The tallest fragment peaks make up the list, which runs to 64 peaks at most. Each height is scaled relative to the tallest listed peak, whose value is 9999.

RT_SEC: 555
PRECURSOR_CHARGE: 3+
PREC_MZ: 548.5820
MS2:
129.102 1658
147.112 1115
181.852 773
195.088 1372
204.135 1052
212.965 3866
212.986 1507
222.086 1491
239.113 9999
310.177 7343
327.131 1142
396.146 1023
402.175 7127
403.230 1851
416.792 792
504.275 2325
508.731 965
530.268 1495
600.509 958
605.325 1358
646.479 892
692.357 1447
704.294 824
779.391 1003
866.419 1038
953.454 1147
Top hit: EGTGSSATSSSSTTGAAGK
Confidence in the match: very high, 99%
Modified residues: none; Formula: C62H106N20O32; Monoisotopic mass: 1642.7282 Da; Precursor mass error: -2.4 ppm; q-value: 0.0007; Source protein: Eukaryotic translation initiation factor 3 subunit H (EIF3H, Q56JZ5); Position in protein: 6-24; Observed mass: 1642.724 Da
Peak identities: 147.11 (y(1)); 204.14 (y(2)); 403.23 (y(5)); 504.28 (y(6)); 605.33 (y(7)); 692.36 (y(8)); 779.39 (y(9)); 866.42 (y(10)); 953.45 (y(11)); 129.10 (y(1)-H2O); 327.13 (b(4)-H2O)

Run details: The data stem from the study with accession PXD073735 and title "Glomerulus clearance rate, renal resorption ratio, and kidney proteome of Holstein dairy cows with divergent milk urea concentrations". Taxonomy: Bos taurus. Sample details: strain: German Holstein; material: kidney cortex and medulla; medium: total mixed ration, 15% crude protein. The digestion used trypsin. The measurements were made on Q Exactive HF.